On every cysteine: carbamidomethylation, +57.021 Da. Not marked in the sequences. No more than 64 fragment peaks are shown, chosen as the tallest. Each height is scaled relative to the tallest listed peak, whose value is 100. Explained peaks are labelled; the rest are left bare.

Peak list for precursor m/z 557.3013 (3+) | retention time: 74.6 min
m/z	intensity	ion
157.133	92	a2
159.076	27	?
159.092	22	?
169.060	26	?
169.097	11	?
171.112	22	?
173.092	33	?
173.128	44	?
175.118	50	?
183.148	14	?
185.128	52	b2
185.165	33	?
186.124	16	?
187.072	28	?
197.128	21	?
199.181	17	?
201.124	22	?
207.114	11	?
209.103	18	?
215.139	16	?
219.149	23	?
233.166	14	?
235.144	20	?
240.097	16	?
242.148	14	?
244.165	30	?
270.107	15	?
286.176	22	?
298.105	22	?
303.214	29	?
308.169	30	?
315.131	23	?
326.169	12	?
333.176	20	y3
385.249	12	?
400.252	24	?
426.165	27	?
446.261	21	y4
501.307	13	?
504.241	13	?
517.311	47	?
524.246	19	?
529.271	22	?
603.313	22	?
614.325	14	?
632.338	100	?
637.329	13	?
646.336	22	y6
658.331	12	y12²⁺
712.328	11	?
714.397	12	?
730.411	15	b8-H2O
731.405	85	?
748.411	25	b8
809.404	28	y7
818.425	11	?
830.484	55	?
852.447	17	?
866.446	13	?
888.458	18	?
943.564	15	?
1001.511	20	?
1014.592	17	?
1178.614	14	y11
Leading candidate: ALAVHAQGIYAEIGEK
Posterior probability: 0.99
Formula: C75H120N20O23 | Calculated mass: 1668.8835 Da | Error: -0.9 ppm | Explained intensity: 19% | Cleavages seen: 8 of 15 | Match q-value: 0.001 | From protein: Carboxypeptidase G2 (CPDG2) (Rmet_0024, Q1LSG6) | Location: 353-368 | Taxon: Cupriavidus metallidurans | Order not shown by the fragments: A1-L2, A3-V4, A6-G8, A11-E12, G14-K16

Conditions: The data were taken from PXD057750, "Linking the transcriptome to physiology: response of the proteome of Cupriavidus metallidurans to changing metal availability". The sample was obtained from Cupriavidus metallidurans CH34. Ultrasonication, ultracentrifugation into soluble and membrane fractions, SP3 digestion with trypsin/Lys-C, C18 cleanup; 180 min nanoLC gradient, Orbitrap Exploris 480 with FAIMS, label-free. Cleavage enzyme: trypsin. For these measurements the instrument was Orbitrap Exploris 480 and fragmentation was done by HCD.